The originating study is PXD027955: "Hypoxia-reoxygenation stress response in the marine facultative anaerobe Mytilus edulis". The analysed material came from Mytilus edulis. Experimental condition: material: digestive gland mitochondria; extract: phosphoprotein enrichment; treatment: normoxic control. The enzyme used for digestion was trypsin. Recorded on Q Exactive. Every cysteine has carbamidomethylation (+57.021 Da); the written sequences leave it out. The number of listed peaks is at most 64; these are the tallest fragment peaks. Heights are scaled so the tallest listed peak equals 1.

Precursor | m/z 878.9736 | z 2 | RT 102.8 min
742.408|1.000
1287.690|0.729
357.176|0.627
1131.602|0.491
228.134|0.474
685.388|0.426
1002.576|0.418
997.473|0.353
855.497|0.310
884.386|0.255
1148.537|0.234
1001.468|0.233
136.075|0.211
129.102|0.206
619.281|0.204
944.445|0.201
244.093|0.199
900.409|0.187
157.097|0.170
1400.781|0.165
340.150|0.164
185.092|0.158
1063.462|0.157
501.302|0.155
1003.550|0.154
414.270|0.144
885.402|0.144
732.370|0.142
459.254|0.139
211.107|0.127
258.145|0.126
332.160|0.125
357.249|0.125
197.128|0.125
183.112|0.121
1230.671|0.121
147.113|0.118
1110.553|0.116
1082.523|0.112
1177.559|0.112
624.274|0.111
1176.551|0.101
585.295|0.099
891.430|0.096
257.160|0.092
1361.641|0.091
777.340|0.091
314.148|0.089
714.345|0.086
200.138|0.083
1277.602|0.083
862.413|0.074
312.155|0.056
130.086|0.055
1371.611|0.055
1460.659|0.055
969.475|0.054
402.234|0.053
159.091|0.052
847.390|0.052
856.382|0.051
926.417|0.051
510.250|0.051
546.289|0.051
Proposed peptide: LNEIGVEFIGPSSGPIK, 99%
Mods: none
Chemical formula: C80H129N19O25
Cleavages seen: 12 of 16
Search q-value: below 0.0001
Protein match: propionyl-CoA carboxylase (MEDL_16822, A0A8S3R5Q7)
Residues: 109-125
Protein's organism: Mytilus edulis
Neutral mass: 1755.933 Da
Order not shown by the fragments: L1-N2, E7-F8, P11-S12, P15-I16
Assignments: 147.113 -> y1+; 357.249 -> y3+; 414.270 -> y4+; 501.302 -> y5+; 685.388 -> y7+; 742.408 -> y8+; 855.497 -> y9+; 1131.602 -> y11+; 1230.671 -> y12+; 1287.690 -> y13+; 1400.781 -> y14+; 228.134 -> b2+; 357.176 -> b3+; 129.102 -> y1-H2O+; 130.086 -> y1-NH3+; 211.107 -> b2-NH3+; 340.150 -> b3-NH3+; 510.250 -> b5-NH3+; 200.138 -> a2+; 157.097 -> internal GV; 244.093 -> internal NE
Likely also present: SPFM(+15.99)TLYGEEYFQK [z=2] - 185.092 -> b2+; 332.160 -> b3+; 714.345 -> y5+; 900.409 -> y7+; 1176.551 -> y9+; 1277.602 -> y10+